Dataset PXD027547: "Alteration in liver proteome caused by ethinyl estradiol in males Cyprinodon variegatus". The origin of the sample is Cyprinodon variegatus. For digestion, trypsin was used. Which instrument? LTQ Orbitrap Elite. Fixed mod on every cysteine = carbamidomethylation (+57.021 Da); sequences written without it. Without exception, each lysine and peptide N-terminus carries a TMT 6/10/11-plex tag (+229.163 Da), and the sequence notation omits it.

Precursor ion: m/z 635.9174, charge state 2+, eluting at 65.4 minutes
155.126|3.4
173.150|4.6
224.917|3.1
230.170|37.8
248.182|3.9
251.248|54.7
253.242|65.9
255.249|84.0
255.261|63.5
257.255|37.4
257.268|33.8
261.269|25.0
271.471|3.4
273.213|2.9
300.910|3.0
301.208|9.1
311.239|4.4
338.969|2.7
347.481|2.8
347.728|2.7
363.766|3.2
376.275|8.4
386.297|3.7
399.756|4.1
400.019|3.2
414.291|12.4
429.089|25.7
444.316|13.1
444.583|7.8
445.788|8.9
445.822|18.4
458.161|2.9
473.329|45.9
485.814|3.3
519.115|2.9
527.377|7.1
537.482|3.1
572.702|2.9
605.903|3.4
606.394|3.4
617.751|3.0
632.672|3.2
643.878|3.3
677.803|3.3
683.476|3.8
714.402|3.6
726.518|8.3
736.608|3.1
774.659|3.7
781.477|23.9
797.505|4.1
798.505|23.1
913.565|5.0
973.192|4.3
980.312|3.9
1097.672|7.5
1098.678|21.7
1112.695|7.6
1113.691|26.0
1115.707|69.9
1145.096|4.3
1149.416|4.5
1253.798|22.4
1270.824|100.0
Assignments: 376.275 (y1+ +K), 473.329 (y2+ +P), 485.814 (y6++), 301.208 (b1+ +A), 414.291 (b2+ +I), 527.377 (b3+ +I), 683.476 (b4+ +R), 798.505 (b5+ +D), 399.756 (b5++), 781.477 (b5-NH3+), 273.213 (a1+), 386.297 (a2+), 1270.824 (parent+), 230.170 (whole tag)
Interpretation: AIIRDPK
Estimated confidence: 90%
Modified residues: only the fixed ones | Chemical formula: C52[13C]8H105N13[15N]2O14 | Theoretical neutral mass: 1269.8175 Da | Intensity explained: 29% | Cleavages seen: 6 of 6 | Measured neutral mass: 1269.820 Da | Residues whose order the peaks leave open: none